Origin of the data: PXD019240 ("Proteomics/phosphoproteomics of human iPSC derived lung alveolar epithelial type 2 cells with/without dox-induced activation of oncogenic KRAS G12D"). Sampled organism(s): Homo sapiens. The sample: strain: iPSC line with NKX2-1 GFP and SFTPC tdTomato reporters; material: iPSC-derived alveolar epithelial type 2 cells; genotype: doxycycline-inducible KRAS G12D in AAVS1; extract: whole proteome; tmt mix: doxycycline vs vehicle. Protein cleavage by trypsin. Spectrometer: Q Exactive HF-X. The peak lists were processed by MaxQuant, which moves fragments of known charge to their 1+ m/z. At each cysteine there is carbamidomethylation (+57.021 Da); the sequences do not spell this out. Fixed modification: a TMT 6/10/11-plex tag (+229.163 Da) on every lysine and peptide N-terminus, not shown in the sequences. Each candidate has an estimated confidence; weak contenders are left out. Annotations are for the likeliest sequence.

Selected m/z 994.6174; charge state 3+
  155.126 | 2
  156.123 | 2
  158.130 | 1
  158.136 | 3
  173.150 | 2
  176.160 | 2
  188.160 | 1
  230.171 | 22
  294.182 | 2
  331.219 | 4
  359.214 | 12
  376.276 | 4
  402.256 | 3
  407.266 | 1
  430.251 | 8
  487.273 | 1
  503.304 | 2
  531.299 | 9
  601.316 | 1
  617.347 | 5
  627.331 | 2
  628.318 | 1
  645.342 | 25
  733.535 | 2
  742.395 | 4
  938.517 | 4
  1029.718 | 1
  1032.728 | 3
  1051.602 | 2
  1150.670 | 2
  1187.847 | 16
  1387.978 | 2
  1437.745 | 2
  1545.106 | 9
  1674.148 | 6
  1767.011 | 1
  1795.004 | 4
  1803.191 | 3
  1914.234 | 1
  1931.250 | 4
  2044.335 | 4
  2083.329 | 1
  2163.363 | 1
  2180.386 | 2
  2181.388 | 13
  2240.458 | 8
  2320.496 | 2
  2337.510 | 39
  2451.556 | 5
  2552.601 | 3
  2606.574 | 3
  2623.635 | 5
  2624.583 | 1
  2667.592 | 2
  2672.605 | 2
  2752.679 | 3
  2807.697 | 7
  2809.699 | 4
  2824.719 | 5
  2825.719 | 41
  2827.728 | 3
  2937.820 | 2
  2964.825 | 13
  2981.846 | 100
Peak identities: [(2981.846, "parent"), (2337.510, "y12"), (645.342, "b4"), (230.171, "tag ion"), (1187.847, "y4"), (359.214, "b1"), (1545.106, "y5"), (531.299, "b3"), (2240.458, "y11"), (430.251, "b2"), (1674.148, "y6"), (617.347, "a4"), (2451.556, "y13"), (2623.635, "y15"), (1931.250, "y8"), (331.219, "a1"), (2044.335, "y9"), (742.395, "b5"), (1795.004, "b12"), (376.276, "y1"), (938.517, "b7"), (2552.601, "y14"), (2606.574, "b15"), (402.256, "a2"), (1803.191, "y7"), (1051.602, "b8"), (627.331, "b4-H2O"), (2320.496, "y12-NH3"), (733.535, "y2"), (294.182, "PPV internal"), (1437.745, "b11"), (503.304, "a3"), (1767.011, "a12"), (628.318, "b4-NH3"), (407.266, "PPVI internal"), (1914.234, "y8-NH3")]
Proposed sequence: EATNPPVIQEEKPKKK
Chance of being right: 99%
Molecular formula: C121[13C]20H238N27[15N]5O36; Monoisotopic mass: 2980.8299 Da; Bonds covered: 13 of 15; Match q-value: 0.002; Source protein: Protein disulfide-isomerase A3 (PDIA3, P30101); Position in protein: 483-498; Species: Homo sapiens; Precursor neutral mass: 2980.830 Da